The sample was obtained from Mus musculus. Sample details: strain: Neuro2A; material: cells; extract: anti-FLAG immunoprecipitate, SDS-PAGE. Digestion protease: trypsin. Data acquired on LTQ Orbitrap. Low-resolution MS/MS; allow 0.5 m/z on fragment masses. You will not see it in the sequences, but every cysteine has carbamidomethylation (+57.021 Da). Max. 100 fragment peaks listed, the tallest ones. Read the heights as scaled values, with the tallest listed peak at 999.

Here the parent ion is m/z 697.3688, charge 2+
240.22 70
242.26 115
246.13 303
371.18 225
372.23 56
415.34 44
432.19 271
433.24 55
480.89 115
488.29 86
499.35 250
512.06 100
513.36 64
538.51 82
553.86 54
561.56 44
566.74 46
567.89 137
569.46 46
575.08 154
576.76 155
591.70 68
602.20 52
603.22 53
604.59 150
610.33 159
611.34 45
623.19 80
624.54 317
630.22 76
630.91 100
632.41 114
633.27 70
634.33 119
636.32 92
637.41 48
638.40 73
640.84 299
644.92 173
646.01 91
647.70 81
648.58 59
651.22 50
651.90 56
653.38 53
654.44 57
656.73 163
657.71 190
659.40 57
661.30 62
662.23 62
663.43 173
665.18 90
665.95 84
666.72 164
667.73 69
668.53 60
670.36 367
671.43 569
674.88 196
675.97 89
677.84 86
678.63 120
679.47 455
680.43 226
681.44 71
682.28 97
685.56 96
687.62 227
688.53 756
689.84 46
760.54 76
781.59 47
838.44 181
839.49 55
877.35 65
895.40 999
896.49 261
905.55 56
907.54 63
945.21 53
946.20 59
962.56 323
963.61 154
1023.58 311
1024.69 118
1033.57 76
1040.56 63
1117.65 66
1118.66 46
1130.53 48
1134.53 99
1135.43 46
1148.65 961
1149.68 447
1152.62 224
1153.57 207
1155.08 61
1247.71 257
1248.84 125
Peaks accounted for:
242.26 → b2
246.13 → y2
371.18 → b3
372.23 → b3 13C
432.19 → y4
433.24 → y4 13C
499.35 → b4
576.76 → y11 2+
624.54 → b12 2+
634.33 → y6
640.84 → y12 2+
688.53 → parent-H2O 2+
760.54 → b7
838.44 → y8
839.49 → y8 13C
877.35 → y9-H2O
895.40 → y9
896.49 → y9 13C
962.56 → b9
963.61 → b9 13C
1023.58 → y10
1024.69 → y10 13C
1033.57 → b10
1130.53 → b11-H2O
1148.65 → b11
1149.68 → b11 13C
1152.62 → y11
1153.57 → y11 13C
1247.71 → b12
1248.84 → b12 13C
Peptide: LKEKGGFSDADVK - 99%
Modified residues: none; Chemical formula: C61H100N16O21; Precursor error: -1.3 ppm; Matched intensity: 52%; Protein's organism: Mus musculus; Residues the ladder does not order: G6-F7, S8-D9